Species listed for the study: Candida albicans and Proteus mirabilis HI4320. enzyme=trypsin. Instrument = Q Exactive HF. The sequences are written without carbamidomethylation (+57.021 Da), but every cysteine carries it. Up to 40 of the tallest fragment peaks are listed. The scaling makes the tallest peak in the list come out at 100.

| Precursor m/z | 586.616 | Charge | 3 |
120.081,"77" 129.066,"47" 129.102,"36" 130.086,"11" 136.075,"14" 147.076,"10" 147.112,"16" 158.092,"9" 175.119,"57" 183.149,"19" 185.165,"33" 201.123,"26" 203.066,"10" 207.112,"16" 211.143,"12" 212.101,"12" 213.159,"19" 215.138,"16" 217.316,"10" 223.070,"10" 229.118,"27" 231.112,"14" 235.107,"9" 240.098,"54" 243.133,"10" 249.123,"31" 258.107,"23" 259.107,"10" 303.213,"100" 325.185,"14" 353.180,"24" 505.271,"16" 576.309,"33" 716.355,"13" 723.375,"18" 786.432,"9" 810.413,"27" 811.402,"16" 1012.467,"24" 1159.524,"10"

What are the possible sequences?
EQLVEFSDSFASDKR
Estimated confidence: 0.99

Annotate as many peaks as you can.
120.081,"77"[immonium F] 129.066,"47"[none] 129.102,"36"[none] 130.086,"11"[none] 136.075,"14"[none] 147.076,"10"[none] 147.112,"16"[none] 158.092,"9"[y1-NH3] 175.119,"57"[y1] 183.149,"19"[none] 185.165,"33"[int. LV-CO] 201.123,"26"[int. VE-CO] 203.066,"10"[int. SD] 207.112,"16"[int. FS-CO] 211.143,"12"[none] 212.101,"12"[none] 213.159,"19"[int. LV] 215.138,"16"[none] 217.316,"10"[none] 223.070,"10"[none] 229.118,"27"[int. VE] 231.112,"14"[none] 235.107,"9"[int. FS] 240.098,"54"[b2-H2O] 243.133,"10"[none] 249.123,"31"[none] 258.107,"23"[b2] 259.107,"10"[none] 303.213,"100"[y2] 325.185,"14"[none] 353.180,"24"[b3-H2O] 505.271,"16"[y4] 576.309,"33"[y5] 716.355,"13"[none] 723.375,"18"[y6] 786.432,"9"[none] 810.413,"27"[y7] 811.402,"16"[none] 1012.467,"24"[y9] 1159.524,"10"[none]

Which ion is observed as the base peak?
Peak at m/z 303.213, assigned y2: the last 2 residues (KR), charge 1+.